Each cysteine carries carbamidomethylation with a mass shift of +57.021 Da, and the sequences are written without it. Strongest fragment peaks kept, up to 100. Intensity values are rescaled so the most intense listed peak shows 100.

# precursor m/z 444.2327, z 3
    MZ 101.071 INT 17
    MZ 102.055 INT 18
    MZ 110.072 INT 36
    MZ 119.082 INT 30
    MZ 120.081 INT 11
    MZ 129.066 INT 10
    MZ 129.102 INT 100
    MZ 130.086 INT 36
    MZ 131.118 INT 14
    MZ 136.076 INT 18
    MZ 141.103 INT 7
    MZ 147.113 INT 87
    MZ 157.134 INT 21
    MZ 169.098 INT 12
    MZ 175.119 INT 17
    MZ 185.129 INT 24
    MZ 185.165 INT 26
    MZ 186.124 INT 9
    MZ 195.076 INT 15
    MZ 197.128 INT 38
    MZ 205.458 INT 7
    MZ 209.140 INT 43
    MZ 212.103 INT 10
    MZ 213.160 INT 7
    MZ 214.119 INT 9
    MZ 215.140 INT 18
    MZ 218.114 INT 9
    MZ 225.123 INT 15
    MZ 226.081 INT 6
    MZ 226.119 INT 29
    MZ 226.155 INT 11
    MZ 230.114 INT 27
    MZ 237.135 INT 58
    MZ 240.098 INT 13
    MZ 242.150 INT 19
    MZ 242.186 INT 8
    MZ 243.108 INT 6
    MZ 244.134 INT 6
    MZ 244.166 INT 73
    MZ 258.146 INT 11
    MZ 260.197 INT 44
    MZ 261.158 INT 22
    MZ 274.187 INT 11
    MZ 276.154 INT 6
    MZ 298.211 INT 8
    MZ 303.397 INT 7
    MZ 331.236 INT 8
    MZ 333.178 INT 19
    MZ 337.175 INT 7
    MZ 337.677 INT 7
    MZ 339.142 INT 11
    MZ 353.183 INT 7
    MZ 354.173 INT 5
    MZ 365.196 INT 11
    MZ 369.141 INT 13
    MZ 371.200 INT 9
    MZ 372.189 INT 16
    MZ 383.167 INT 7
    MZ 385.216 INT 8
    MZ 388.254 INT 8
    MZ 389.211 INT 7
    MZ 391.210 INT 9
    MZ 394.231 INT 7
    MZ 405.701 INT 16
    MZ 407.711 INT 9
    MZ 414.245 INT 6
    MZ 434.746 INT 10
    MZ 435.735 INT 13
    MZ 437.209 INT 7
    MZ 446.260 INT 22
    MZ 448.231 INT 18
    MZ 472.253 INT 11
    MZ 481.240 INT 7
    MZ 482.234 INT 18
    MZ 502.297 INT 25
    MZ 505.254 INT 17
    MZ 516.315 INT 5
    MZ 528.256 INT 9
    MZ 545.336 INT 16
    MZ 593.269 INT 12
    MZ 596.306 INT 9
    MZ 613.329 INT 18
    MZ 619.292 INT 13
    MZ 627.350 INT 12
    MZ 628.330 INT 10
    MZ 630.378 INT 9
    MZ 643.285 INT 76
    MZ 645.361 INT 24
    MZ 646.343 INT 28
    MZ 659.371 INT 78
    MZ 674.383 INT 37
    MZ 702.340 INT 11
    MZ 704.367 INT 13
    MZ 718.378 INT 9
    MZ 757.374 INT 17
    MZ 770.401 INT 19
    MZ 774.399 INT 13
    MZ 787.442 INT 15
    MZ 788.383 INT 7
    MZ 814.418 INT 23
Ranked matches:
1. HVPGGGNVQ[Ammonia-loss]IQNK: favoured, 75%
Observed mass: 1329.676 Da
Ion assignments:
m/z 147.113: y1+
m/z 261.158: y2+
m/z 389.211: y3+
m/z 502.297: y4+
m/z 613.329: y5+
m/z 237.135: b2+
m/z 391.210: b4+
m/z 448.231: b5+
m/z 505.254: b6+
m/z 619.292: b7+
m/z 129.102: y1-H2O+
m/z 130.086: y1-NH3+
m/z 244.134: y2-NH3+
m/z 372.189: y3-NH3+
m/z 596.306: y5-NH3+
m/z 209.140: a2+
m/z 212.103: int(PGG)
m/z 353.183: int(Q[Ammonia-loss]IQ)
m/z 383.167: int(PGGGN)
m/z 482.234: int(PGGGNV)
m/z 101.071: imm Q
m/z 110.072: imm H

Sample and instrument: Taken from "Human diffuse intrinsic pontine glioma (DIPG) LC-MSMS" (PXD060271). Source species: Homo sapiens. Protein cleavage by trypsin. Acquired on Q Exactive HF with HCD.